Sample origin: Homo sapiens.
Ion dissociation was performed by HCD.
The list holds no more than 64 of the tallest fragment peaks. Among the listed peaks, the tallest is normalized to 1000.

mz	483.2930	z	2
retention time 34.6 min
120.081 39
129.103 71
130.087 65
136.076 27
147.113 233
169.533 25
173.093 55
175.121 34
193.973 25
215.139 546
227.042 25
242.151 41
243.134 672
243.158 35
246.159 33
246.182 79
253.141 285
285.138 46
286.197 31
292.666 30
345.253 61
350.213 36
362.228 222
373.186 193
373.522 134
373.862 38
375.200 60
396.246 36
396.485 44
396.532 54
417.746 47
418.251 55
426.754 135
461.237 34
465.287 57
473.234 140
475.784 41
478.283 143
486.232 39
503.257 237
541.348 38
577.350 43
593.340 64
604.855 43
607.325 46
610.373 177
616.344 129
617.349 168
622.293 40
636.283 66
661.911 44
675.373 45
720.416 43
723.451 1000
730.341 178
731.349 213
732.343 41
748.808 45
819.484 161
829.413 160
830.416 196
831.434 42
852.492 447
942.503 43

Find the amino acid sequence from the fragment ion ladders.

Precursor (2+) at m/z 483.2930: neutral mass 964.571 Da.

The y ladder begins at 19.018 (water plus a proton) and is read from the C-terminus:
y1 147.113: +128.095 = K
y2 246.182: +99.069 = V
y3 345.253: +99.071 = V
y5 610.373: +265.120 = a gap that could be H + Q
y6 723.451: +113.078 = L/I
y7 852.492: +129.041 = E
From the last y ion to the whole peptide (MH+): 113.09 = L/I

With a proton (1.007) as the starting point, the b ladder from the N-terminus reads:
b2 243.134: +242.127 = a gap that could be E + L/I, or K + N
b? 720.416: +477.282 = a stretch that the mass alone does not identify
b? 819.484: +99.068 = V
Taking water and the last b ion from MH+ leaves 128.08 = K

These singly charged ions give only part of the sequence: LEL<gap 265.120>VVK. I and L are not distinguished.

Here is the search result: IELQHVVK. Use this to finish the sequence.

QH weighs 265.117, for the gap of 265.120.
Total: 964.571 Da calculated, 964.571 Da from the precursor.

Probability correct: 99%
Labelled peaks: 129.103 = y(1)-18, 130.087 = y(1)-17, 147.113 = y(1), 215.139 = a(2), 242.151 = LQ internal, 243.134 = b(2), 246.182 = y(2), 345.253 = y(3), 362.228 = y(6)^2+, 417.746 = y(7)-18^2+, 426.754 = y(7)^2+, 465.287 = y(4)-17, 478.283 = LQHV internal, 593.340 = y(5)-17, 610.373 = y(5), 720.416 = b(6), 723.451 = y(6), 819.484 = b(7), 852.492 = y(7)